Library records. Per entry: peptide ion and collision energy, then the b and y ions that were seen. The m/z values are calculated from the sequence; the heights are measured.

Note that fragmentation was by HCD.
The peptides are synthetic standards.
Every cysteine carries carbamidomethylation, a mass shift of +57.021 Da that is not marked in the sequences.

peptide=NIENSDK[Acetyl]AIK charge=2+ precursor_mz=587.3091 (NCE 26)
147.113 7 y1
228.134 29 b2
260.197 2 y2
331.234 3 y3
357.177 9 b3
473.746 1 y8^2+
501.340 3 y4
530.288 3 y9^2+
558.252 2 b5
616.366 4 y5
703.398 10 y6
817.441 34 y7
946.484 100 y8

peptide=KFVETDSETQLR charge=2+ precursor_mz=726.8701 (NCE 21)
175.119 12 y1
276.171 49 b2
288.203 5 y2
375.239 42 b3
416.262 4 y3
504.282 38 b4
517.309 27 y4
605.329 15 b5
646.352 6 y5
662.823 30 y11^2+
720.356 64 b6
733.384 93 y6
848.411 43 y7
936.431 18 b8
949.458 71 y8
1078.501 67 y9
1177.570 100 y10
1278.621 5 b11
1324.638 80 y11

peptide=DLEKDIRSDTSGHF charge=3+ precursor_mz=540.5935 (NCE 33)
166.086 15 y1
229.118 30 b2
303.145 16 y2
358.161 5 b3
360.167 5 y3
435.738 2 b7^2+
447.199 3 y4
453.707 2 y8^2+
479.254 1 b8^2+
486.256 7 b4
510.249 100 y9^2+
536.767 7 b9^2+
548.246 6 y5
567.762 19 y10^2+
587.291 3 b10^2+
601.283 35 b5
630.807 2 b11^2+
631.810 28 y11^2+
659.318 16 b12^2+
696.331 46 y12^2+
714.367 10 b6
727.847 6 b13^2+
750.305 3 y7
1072.527 2 b9
1134.517 1 y10
1317.628 2 b12

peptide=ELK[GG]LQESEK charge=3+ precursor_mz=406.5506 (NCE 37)
147.113 100 y1
276.155 28 y2
363.187 93 y3
485.272 24 b3
492.230 57 y4
620.289 28 y5
733.373 25 y6

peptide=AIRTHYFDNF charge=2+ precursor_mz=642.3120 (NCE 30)
166.086 8 y1
185.128 4 b2
280.129 17 y2
290.172 10 b5^2+
341.230 13 b3
371.703 46 b6^2+
395.156 6 y3
442.277 5 b4
445.238 28 b7^2+
502.751 100 b8^2+
542.225 5 y4
559.773 51 b9^2+
579.336 80 b5
705.288 1 y5
742.399 44 b6
842.347 2 y6
889.468 22 b7
1004.495 27 b8
1099.496 4 y8
1118.538 6 b9